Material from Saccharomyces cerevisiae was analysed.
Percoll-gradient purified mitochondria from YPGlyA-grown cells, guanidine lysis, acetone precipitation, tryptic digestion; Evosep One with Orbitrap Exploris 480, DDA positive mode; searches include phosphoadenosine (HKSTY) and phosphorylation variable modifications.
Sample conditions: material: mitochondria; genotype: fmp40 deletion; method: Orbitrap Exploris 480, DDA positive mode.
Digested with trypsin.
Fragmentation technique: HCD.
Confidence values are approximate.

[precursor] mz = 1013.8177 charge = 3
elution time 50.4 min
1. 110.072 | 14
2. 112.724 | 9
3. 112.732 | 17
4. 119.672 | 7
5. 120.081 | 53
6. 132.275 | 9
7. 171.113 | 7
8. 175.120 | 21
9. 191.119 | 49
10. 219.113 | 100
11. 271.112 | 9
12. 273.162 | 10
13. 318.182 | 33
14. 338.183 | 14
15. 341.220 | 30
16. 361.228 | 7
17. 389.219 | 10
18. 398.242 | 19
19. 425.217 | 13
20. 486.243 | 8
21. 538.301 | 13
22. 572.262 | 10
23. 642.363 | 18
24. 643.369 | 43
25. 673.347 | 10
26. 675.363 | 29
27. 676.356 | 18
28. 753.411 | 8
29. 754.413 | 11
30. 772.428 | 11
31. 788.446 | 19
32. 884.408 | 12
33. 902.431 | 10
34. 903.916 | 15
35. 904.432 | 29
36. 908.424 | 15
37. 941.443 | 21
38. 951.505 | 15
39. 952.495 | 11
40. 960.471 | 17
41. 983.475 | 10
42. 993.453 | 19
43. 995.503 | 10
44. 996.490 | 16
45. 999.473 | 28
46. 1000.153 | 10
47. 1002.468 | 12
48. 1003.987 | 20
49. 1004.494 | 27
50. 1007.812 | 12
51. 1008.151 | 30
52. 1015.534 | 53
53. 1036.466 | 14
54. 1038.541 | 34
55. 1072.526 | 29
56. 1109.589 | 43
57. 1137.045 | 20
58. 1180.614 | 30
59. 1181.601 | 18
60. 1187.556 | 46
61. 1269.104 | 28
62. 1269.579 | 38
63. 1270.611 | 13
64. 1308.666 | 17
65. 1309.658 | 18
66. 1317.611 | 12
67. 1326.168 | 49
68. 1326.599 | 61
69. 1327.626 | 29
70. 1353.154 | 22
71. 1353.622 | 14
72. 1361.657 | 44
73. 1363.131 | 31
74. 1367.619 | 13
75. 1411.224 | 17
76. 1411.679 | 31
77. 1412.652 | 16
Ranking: no peptide assigned
Observed mass: 3038.431 Da